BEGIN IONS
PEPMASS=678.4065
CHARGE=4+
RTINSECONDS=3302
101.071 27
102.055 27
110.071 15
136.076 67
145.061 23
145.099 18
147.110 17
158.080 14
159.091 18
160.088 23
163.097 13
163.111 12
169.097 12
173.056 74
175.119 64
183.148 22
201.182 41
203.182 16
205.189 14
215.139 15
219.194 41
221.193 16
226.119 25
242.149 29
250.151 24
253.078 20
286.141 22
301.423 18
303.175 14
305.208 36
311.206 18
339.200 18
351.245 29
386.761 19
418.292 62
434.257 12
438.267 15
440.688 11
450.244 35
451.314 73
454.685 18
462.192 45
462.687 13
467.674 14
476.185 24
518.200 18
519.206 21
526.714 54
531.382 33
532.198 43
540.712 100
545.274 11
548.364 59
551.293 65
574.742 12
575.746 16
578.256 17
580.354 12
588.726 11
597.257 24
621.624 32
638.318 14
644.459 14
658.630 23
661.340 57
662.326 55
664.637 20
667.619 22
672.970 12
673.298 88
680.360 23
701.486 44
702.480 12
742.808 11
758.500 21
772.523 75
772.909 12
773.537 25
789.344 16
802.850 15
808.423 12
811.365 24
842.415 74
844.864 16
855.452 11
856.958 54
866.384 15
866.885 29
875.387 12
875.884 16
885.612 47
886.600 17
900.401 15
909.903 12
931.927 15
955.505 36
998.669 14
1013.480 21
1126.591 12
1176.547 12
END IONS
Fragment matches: [(101.071, "Q immonium"), (102.055, "E immonium"), (110.071, "H immonium"), (305.208, "cleaved tag"), (418.292, "b1"), (451.314, "y1"), (531.382, "b2"), (545.274, "y6^2"), (580.354, "y2"), (638.318, "y8^2"), (644.459, "b3"), (701.486, "b4"), (772.523, "b5"), (772.909, "y11^2"), (808.423, "y12^2"), (856.958, "y13^2"), (885.612, "b6"), (998.669, "b7")]
Match: [iTRAQ8plex]-LILGAILPAGIVVSHEDQEK[iTRAQ8plex]
Assignment confidence: confident
Modified residues: an iTRAQ 8-plex tag on the N-terminus and an iTRAQ 8-plex tag on K20
Molecular formula: C109[13C]14H208N30[15N]2O35
Error: +2.9 ppm
Explained intensity: 21%
Cleavages seen: 13 of 19
Protein's organism: Penaeus vannamei
Precursor neutral mass: 2709.597 Da

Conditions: Species sampled: Penaeus vannamei. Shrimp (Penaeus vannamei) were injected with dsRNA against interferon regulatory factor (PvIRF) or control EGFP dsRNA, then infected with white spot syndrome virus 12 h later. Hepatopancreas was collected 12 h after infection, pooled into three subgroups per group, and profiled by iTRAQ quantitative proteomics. Sample details: material: hepatopancreas; treatment: white spot syndrome virus infection; time: 12 h post infection. Enzyme used for proteolysis: trypsin. What were the spectra measured on? Q Exactive HF.